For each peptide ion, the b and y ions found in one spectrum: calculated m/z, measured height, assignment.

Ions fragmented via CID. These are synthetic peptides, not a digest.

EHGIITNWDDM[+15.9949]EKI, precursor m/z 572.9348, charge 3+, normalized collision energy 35
<peaks>
162.569/1 [b3^2+]
195.123/1 [y3^2+]
219.111/1 [b4^2+]
260.197/5 [y2]
267.109/2 [b2]
324.130/2 [b3]
326.155/5 [y5^2+]
326.177/5 [b6^2+]
383.198/9 [b7^2+]
383.668/9 [y6^2+]
389.239/3 [y3]
437.214/8 [b4]
476.238/39 [b8^2+]
476.708/39 [y7^2+]
533.729/20 [y8^2+]
533.751/20 [b9^2+]
536.275/44 [y4]
550.298/60 [b5]
584.253/6 [y9^2+]
591.265/3 [b10^2+]
640.795/3 [y10^2+]
651.302/18 [y5]
651.346/18 [b6]
664.782/4 [b11^2+]
697.337/1 [y11^2+]
729.304/18 [b12^2+]
765.389/15 [b7]
766.329/37 [y6]
793.351/100 [b13^2+]
794.377/17 [y13^2+]
951.468/2 [b8]
952.408/10 [y7]
1066.451/2 [y8]
1066.495/2 [b9]
1328.558/1 [b11]
1457.600/1 [b12]
</peaks>

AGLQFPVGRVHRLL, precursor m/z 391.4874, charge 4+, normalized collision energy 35
<peaks>
129.066/2 [b2]
132.102/1 [y1]
180.120/1 [y4^3+]
201.147/1 [y3^2+]
213.143/1 [y5^3+]
242.150/11 [b3]
245.186/2 [y2]
265.177/1 [y6^3+]
269.677/1 [y4^2+]
284.184/1 [y7^3+]
317.207/1 [y8^3+]
349.558/88 [y9^3+]
370.208/34 [b4]
397.261/1 [y6^2+]
398.580/7 [y10^3+]
401.287/1 [y3]
425.772/35 [y7^2+]
440.255/2 [b12^3+]
441.267/11 [y11^3+]
463.764/1 [b9^2+]
475.306/38 [y8^2+]
477.949/5 [b13^3+]
478.961/35 [y12^3+]
497.968/42 [y13^3+]
513.298/1 [b10^2+]
517.277/15 [b5]
523.833/100 [y9^2+]
538.346/1 [y4]
597.367/15 [y10^2+]
614.330/4 [b6]
637.414/1 [y5]
661.396/3 [y11^2+]
746.449/1 [y13^2+]
</peaks>

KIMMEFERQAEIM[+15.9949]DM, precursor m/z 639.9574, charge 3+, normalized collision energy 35
<peaks>
187.117/1 [b3^2+]
242.186/1 [b2]
265.085/11 [y2]
317.159/1 [b5^2+]
373.227/1 [b3]
412.121/11 [y3]
455.214/1 [b7^2+]
504.267/1 [b4]
505.226/2 [y8^2+]
525.205/11 [y4]
533.265/4 [b8^2+]
597.294/4 [b9^2+]
632.812/9 [b10^2+]
643.281/1 [y10^2+]
654.247/2 [y5]
697.334/22 [b11^2+]
707.802/2 [y11^2+]
725.284/2 [y6]
753.876/56 [b12^2+]
773.323/2 [y12^2+]
780.378/2 [b6]
827.393/100 [b13^2+]
838.843/4 [y13^2+]
853.343/2 [y7]
884.907/56 [b14^2+]
895.385/4 [y14^2+]
909.421/2 [b7]
1009.444/1 [y8]
1065.522/1 [b8]
1193.581/1 [b9]
1264.618/1 [b10]
1393.660/1 [b11]
</peaks>

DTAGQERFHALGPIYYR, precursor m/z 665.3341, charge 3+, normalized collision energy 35
<peaks>
217.082/2 [b2]
251.126/1 [y3^2+]
288.119/1 [b3]
338.182/2 [y2]
345.140/2 [b4]
356.195/9 [y5^2+]
379.675/1 [b7^2+]
384.706/3 [y6^2+]
441.248/1 [y7^2+]
453.209/1 [b8^2+]
473.199/3 [b5]
501.246/9 [y3]
521.739/66 [b9^2+]
545.296/8 [y9^2+]
557.257/80 [b10^2+]
602.242/4 [b6]
613.799/41 [b11^2+]
614.330/28 [y4]
618.830/2 [y10^2+]
642.310/33 [b12^2+]
690.836/2 [b13^2+]
696.880/23 [y11^2+]
711.382/53 [y5]
747.378/6 [b14^2+]
758.343/4 [b7]
761.402/27 [y12^2+]
768.404/100 [y6]
825.431/15 [y13^2+]
828.910/5 [b15^2+]
853.942/71 [y14^2+]
881.488/62 [y7]
889.460/69 [y15^2+]
905.411/12 [b8]
910.442/4 [b16^2+]
952.525/38 [y8]
1042.470/5 [b9]
1089.584/2 [y9]
1113.507/1 [b10]
1226.591/1 [b11]
1236.652/1 [y10]
1283.613/3 [b12]
</peaks>

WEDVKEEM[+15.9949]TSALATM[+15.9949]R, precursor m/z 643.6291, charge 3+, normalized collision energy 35
<peaks>
212.105/1 [y3^2+]
304.165/5 [y5^2+]
316.129/17 [b2]
322.154/7 [y2]
383.200/5 [y7^2+]
394.185/1 [b6^2+]
423.202/43 [y3]
431.156/11 [b3]
433.724/3 [y8^2+]
494.239/82 [y4]
507.241/4 [y9^2+]
530.225/29 [b4]
532.224/10 [b8^2+]
571.763/13 [y10^2+]
582.747/8 [b9^2+]
607.323/84 [y5]
626.264/96 [b10^2+]
636.284/3 [y11^2+]
658.320/4 [b5]
661.782/34 [b11^2+]
678.360/46 [y6]
700.331/21 [y12^2+]
718.324/37 [b12^2+]
749.866/12 [y13^2+]
753.843/27 [b13^2+]
765.392/19 [y7]
787.362/4 [b6]
804.367/7 [b14^2+]
807.379/100 [y14^2+]
866.440/13 [y8]
871.900/10 [y15^2+]
877.884/4 [b15^2+]
916.405/3 [b7]
1013.475/1 [y9]
1063.440/4 [b8]
1142.518/1 [y10]
1164.488/1 [b9]
1251.520/1 [b10]
1271.561/1 [y11]
1322.557/2 [b11]
</peaks>

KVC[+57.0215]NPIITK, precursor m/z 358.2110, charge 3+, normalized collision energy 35
<peaks>
124.584/1 [y2^2+]
147.113/25 [y1]
181.126/3 [y3^2+]
194.604/1 [b3^2+]
228.171/2 [b2]
237.668/3 [y4^2+]
248.160/26 [y2]
251.626/2 [b4^2+]
286.194/34 [y5^2+]
300.152/48 [b5^2+]
343.216/100 [y6^2+]
356.694/1 [b6^2+]
361.245/8 [y3]
388.201/4 [b3]
413.236/10 [b7^2+]
423.231/18 [y7^2+]
463.760/6 [b8^2+]
474.329/21 [y4]
502.244/43 [b4]
571.381/6 [y5]
599.297/7 [b5]
685.424/1 [y6]
712.381/2 [b6]
825.465/1 [b7]
</peaks>

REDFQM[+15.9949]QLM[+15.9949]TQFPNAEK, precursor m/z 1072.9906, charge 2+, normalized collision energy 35
<peaks>
347.193/9 [y3]
401.178/40 [b3]
461.235/4 [y4]
541.253/15 [y9^2+]
548.246/7 [b4]
558.288/75 [y5]
606.263/1 [b9^2+]
656.787/3 [b10^2+]
676.305/17 [b5]
705.357/53 [y6]
735.342/6 [y12^2+]
794.350/16 [b12^2+]
799.371/5 [y13^2+]
823.340/10 [b6]
833.415/10 [y7]
899.898/8 [b14^2+]
930.419/1 [y15^2+]
934.463/36 [y8]
935.417/27 [b15^2+]
951.399/10 [b7]
999.938/21 [b16^2+]
1064.483/78 [b8]
1081.498/7 [y9]
1194.582/11 [y10]
1211.518/24 [b9]
1312.566/12 [b10]
1322.641/9 [y11]
1440.625/34 [b11]
1469.676/7 [y12]
1587.693/100 [b12]
1597.735/1 [y13]
1684.746/1 [b13]
1744.803/29 [y14]
1798.789/4 [b14]
1859.830/4 [y15]
1869.826/5 [b15]
1998.868/2 [b16]
</peaks>